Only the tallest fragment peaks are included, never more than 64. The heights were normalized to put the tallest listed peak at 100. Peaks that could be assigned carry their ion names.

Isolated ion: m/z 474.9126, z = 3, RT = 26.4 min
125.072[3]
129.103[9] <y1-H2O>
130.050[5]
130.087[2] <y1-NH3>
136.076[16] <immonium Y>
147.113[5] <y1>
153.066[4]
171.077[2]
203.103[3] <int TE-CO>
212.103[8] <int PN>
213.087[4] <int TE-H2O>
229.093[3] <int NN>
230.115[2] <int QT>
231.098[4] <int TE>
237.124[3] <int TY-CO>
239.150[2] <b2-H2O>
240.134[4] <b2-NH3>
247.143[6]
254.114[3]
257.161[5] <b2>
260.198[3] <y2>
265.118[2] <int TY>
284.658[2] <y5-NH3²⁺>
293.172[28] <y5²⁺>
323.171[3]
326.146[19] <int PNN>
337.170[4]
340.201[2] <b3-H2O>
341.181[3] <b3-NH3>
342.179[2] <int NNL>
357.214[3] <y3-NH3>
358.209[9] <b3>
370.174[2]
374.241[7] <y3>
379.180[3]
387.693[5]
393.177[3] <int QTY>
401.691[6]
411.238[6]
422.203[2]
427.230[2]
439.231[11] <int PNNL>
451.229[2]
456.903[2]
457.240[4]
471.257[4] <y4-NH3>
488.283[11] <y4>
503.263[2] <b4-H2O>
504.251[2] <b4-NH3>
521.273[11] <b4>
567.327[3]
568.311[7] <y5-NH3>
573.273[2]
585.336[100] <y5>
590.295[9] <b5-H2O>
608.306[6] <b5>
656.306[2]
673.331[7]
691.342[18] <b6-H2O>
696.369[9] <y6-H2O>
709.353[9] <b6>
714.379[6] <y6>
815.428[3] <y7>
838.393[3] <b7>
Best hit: KQTYSTEPNNLK (0.99)
Chemical formula: C61H99N17O22; Error: +0.6 ppm; Explained intensity: 82%; Cleavages seen: 10 of 11; Source protein: Large ribosomal subunit protein eL28 (RPL28, P46779); Taxon: Homo sapiens; Observed mass: 1421.716 Da

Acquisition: The sample analysed here came from Homo sapiens. Fragmentation used: HCD.